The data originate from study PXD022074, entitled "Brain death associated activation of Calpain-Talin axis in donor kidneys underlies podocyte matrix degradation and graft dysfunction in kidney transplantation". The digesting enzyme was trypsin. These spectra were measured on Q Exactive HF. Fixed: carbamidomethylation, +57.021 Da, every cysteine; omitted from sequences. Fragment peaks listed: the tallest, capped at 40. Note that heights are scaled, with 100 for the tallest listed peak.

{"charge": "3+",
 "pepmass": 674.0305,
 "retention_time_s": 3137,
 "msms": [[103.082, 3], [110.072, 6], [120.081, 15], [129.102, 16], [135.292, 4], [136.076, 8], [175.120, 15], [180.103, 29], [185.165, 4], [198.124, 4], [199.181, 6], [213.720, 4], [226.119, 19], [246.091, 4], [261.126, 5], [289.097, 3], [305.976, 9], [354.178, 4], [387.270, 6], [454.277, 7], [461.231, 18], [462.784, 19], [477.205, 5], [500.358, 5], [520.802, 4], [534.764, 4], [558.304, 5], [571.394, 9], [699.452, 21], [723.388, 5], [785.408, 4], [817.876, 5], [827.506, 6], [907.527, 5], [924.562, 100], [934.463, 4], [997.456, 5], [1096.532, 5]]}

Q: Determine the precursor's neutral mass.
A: 2019.070 Da, i.e. (m/z − 1.00728) × 3.

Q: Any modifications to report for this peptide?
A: Yes. Modification entry: oxidation on M2.

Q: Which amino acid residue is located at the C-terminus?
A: It is arginine (R).

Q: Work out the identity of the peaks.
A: 120.081 = F immonium, 175.120 = y1, 198.124 = int PQ-CO, 226.119 = int PQ, 246.091 = int NM, 261.126 = b2, 354.178 = int PQQ, 387.270 = y3, 454.277 = y8-NH3²⁺, 462.784 = y8²⁺, 477.205 = b4, 500.358 = y4, 571.394 = y5, 699.452 = y6, 827.506 = y7, 907.527 = y8-NH3, 924.562 = y8, 997.456 = b8, 1096.532 = b9

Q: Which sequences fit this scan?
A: IM[Oxidation]ESFKNMVPQQALVIR - 98%

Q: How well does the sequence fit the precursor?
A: The m/z calculates to 674.0288, so the error is +2.5 ppm.

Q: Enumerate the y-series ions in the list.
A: y1, y3, y4, y5, y6, y7 and y8.

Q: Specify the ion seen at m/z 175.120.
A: For m/z 175.120, the assignment is y1: the last residue (R), charge 1+.

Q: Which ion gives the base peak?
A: m/z 924.562 corresponds to y8, i.e. the last 8 residues (PQQALVIR), charge 1+.